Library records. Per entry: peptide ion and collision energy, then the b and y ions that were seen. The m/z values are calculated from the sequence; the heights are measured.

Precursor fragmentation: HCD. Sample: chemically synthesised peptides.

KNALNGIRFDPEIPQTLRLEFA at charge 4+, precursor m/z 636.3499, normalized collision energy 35
237.123 28 y2
243.145 5 b2
314.182 3 b3
318.179 1 y5^2
366.166 1 y3
425.245 1 y7^2
427.266 3 b4
434.262 1 b8^2
489.274 1 y8^2
507.796 1 b9^2
537.801 58 y9^2
541.309 1 b5
565.306 58 b15^3
565.309 58 b10^2
594.343 1 y10^2
598.331 1 b6
613.836 10 b11^2
635.351 5 y5
636.683 2 b17^3
678.357 100 b12^2
688.716 2 b18^3
711.415 1 b7
734.899 34 b13^2
748.435 8 y6
764.904 1 y13^2
769.425 11 b20^3
783.425 1 b14^2
818.448 3 b21^3
847.455 1 b15^2
849.483 26 y7
867.516 1 b8
977.541 12 y8
1001.541 3 y17^2
1032.571 2 b18^2
1058.563 1 y18^2
1074.594 24 y9
1129.611 6 b10
1153.634 1 b20^2

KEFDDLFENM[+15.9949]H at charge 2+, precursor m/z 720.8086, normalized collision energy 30
156.077 100 y1
258.145 7 b2
303.112 5 y2
405.213 3 b3
417.155 7 y3
520.240 6 b4
546.198 6 y4
635.267 6 b5
693.266 6 y5
748.351 5 b6
806.350 4 y6
921.377 3 y7
1138.505 4 b9
1183.472 5 y9
1312.515 4 y10

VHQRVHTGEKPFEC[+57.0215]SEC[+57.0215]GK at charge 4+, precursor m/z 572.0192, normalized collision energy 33
147.113 19 y1
204.134 13 y2
237.135 40 b2
364.165 21 y3
379.214 12 b6^2
493.208 11 y4
522.770 9 b9^2
557.221 28 y9^2
580.240 23 y5
683.647 100 y17^3
729.334 15 y18^3
740.270 26 y6
764.824 15 y13^2
869.313 26 y7
961.452 9 b16^2
1016.381 8 y8
1113.434 30 y9

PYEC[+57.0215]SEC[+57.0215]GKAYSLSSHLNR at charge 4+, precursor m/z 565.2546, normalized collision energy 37
175.119 21 y1
261.123 32 b2
270.156 37 y4^2
289.162 25 y2
313.672 16 y5^2
357.188 18 y6^2
390.166 18 b3
402.246 66 y3
413.730 9 y7^2
457.246 17 y8^2
498.249 7 y13^3
538.778 11 y9^2
539.305 47 y4
550.197 8 b4
570.274 4 y15^3
574.296 11 y10^2
591.731 4 b10^2
623.617 11 y16^3
626.337 53 y5
637.229 4 b5
638.344 9 y11^2
657.285 2 b17^3
666.855 12 y12^2
673.263 3 b11^2
713.369 100 y6
746.870 18 y13^2
766.271 8 b6
811.391 10 y14^2
826.453 26 y7
854.907 17 y15^2
913.485 59 y8
934.923 13 y16^2
983.323 3 b8
999.444 5 y17^2
1076.548 34 y9
1147.585 36 y10
1275.680 3 y11
1332.702 8 y12

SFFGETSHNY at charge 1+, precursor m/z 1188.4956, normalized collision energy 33
235.108 13 b2
296.124 19 y2
382.176 9 b3
433.183 100 y3
439.198 6 b4
520.215 42 y4
568.240 11 b5
621.263 28 y5
669.288 8 b6
750.305 8 y6
756.320 8 b7
807.327 26 y7
893.379 33 b8
954.395 19 y8
1007.422 37 b9

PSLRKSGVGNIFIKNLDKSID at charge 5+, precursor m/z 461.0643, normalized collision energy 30
134.045 21 y1
185.092 6 b2
247.129 7 y2
291.690 1 b5^2
298.176 1 b3
332.858 5 b10^3
334.161 2 y3
335.206 1 b6^2
345.687 1 y6^2
349.201 1 y9^3
363.716 2 b7^2
398.224 4 y10^3
413.251 11 b8^2
435.919 1 y11^3
441.761 16 b9^2
457.270 3 b13^3
462.256 13 y4
466.756 39 y8^2
498.783 100 b10^2
523.298 45 y9^2
537.982 1 b15^3
555.325 23 b11^2
575.677 2 b16^3
577.283 12 y5
596.832 42 y10^2
614.019 1 b17^3
628.859 4 b12^2
653.374 6 y11^2
685.401 3 b13^2
685.729 1 b19^3
690.367 5 y6
726.426 1 b7
749.449 2 b14^2
804.410 17 y7
825.494 2 b8
932.505 8 y8
996.559 2 b10